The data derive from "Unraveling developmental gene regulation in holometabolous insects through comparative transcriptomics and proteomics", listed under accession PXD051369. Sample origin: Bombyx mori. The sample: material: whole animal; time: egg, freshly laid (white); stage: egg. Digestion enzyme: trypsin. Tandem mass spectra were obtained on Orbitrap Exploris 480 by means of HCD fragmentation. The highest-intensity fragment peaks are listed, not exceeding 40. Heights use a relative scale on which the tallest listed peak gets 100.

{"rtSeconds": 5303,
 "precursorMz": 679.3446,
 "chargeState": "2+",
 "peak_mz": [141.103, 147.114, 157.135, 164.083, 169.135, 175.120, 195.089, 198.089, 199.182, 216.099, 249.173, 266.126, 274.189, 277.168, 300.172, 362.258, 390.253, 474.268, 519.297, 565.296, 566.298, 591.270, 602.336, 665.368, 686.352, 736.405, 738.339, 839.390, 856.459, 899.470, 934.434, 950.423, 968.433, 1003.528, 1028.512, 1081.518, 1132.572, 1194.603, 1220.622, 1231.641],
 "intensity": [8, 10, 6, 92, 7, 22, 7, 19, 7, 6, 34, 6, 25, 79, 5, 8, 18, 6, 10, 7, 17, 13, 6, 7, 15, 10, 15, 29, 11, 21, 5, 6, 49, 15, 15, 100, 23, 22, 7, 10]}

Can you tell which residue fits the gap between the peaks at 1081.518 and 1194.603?
It works out to 113.085, which fits leucine or isoleucine (L/I) (residue mass 113.084).

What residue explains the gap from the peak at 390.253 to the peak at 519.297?
The peaks are 129.044 apart, matching glutamate (E) with residue mass 129.043.

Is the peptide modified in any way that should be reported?
Modified: yes (an acetaldehyde adduct on the N-terminus and carbamidomethylation on C11).

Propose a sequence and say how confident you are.
#1 (+26)-HLIETFGGAAC(cam)R - probable, 90%

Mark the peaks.
175.120 y1, 591.270 y6, 738.339 y7, 839.390 y8, 968.433 y9, 1081.518 y10, 1194.603 y11, 164.083 b1, 277.168 b2, 390.253 b3, 519.297 b4, 950.423 y9-H2O, 602.336 b5-H2O, 249.173 a2, 362.258 a3

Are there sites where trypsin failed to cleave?
Missed cleavages: none.

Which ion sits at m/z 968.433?
The m/z 968.433 peak is y9, meaning the last 9 residues (ETFGGAACR), charge 1+.

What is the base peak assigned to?
The m/z 1081.518 peak is y10, meaning the last 10 residues (IETFGGAACR), charge 1+.